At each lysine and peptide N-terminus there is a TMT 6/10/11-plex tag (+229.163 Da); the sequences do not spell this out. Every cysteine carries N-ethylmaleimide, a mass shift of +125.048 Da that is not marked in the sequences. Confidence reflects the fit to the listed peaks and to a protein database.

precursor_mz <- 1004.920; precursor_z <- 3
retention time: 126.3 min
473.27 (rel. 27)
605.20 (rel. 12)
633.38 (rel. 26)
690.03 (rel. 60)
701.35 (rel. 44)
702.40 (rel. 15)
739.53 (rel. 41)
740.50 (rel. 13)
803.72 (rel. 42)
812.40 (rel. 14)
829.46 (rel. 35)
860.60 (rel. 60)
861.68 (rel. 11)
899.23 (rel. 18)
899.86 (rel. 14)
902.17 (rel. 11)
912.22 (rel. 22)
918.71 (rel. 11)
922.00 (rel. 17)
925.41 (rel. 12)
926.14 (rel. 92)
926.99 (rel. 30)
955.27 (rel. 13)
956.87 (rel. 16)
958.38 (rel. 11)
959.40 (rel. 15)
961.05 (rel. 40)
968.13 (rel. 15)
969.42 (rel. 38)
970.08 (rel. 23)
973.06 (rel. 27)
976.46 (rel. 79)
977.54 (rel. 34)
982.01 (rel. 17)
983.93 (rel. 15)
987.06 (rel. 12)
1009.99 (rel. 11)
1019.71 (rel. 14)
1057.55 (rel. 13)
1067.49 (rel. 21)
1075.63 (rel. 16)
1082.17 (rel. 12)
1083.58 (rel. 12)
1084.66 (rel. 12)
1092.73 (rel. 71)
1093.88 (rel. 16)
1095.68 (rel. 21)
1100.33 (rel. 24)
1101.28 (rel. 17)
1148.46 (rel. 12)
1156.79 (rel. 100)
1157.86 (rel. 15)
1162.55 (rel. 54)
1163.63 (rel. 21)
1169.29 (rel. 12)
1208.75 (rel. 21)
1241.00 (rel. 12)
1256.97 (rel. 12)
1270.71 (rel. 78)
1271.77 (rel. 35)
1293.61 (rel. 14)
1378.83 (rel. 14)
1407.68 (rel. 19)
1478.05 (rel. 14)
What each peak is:
473.27	y2 +PK
701.35	y3 +C
829.46	y4 +Q
976.46	y5 +F
1075.63	y6 +V
1162.55	y7 +S
1293.61	y8 +M
1407.68	y9 +N
1095.68	b6
1208.75	b7 +L
633.38	b8^2+ +G
1378.83	b9 +L
690.03	b9^2+
1478.05	b10 +V
739.53	b10^2+
803.72	b11^2+ +Q
860.60	b12^2+ +N
926.14	b13^2+ +M
969.42	b14^2+ +S
1092.73	b16^2+ +VF
1156.79	b17^2+ +Q
1270.71	b18^2+ +C
812.40	y4-NH3
1083.58	b16-H2O^2+
959.40	y5-NH3 or y14^2+
1057.55	y16^2+ or y6-H2O
702.40	y3 isotope
977.54	y5 isotope
1163.63	y7 isotope
Best candidate: KVNVPVLGLVQNMSVFQCPK (high, 99%)
Mods: only the fixed ones; Calculated monoisotopic mass: 3011.7273 Da; Matched intensity: 65%; Bonds covered: 13 of 19; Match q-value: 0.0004; From protein: Iron-sulfur cluster transfer protein NUBPL (Nubpl, Q9CWD8); Taxon: Mus musculus

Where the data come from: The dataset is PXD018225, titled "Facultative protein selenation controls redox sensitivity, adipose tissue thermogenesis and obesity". The biological material was derived from Mus musculus. Digestion: trypsin. Run on LTQ Orbitrap Velos, fragmented with CID. The fragment scans are low resolution (about ±0.5 m/z).